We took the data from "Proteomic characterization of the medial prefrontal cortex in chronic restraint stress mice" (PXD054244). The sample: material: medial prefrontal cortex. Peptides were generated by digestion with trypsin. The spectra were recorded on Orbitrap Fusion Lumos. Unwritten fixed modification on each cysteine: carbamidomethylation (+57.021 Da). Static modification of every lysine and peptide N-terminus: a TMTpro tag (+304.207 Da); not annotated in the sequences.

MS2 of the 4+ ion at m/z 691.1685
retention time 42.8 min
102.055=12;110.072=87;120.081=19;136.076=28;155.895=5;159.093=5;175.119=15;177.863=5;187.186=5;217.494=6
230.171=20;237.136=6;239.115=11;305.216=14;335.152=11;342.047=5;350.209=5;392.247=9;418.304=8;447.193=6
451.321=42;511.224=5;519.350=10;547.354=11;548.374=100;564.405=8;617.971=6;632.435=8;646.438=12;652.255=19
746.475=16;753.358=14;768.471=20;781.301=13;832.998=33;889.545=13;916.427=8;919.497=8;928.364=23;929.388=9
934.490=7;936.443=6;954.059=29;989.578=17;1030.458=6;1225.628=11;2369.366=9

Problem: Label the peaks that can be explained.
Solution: [(451.32, "y1+ +K"), (548.37, "y2+ +P"), (418.30, "b1+ +L"), (519.35, "b2+ +T"), (632.44, "b3+ +L"), (746.48, "b4+ +N"), (646.44, "b6++ +LK"), (768.47, "b8++ +ED"), (833.00, "b9++ +E"), (889.55, "b10++ +I"), (954.06, "b11++ +E"), (989.58, "b12++ +A"), (237.14, "int HV"), (102.06, "imm. E"), (110.07, "imm. H"), (305.22, "cleaved tag")]

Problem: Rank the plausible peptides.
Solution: {"LTLNLKEDEIEAHVPK": 0.99}

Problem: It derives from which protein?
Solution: Protein ELYS (Ahctf1, Q8CJF7), residues 1483 to 1498.

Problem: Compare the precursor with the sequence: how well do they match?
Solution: Against the calculated m/z of 691.1625, the error is +8.7 ppm.

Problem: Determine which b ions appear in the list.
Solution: b1, b2, b3, b4, b6, b8, b9, b10, b11 and b12.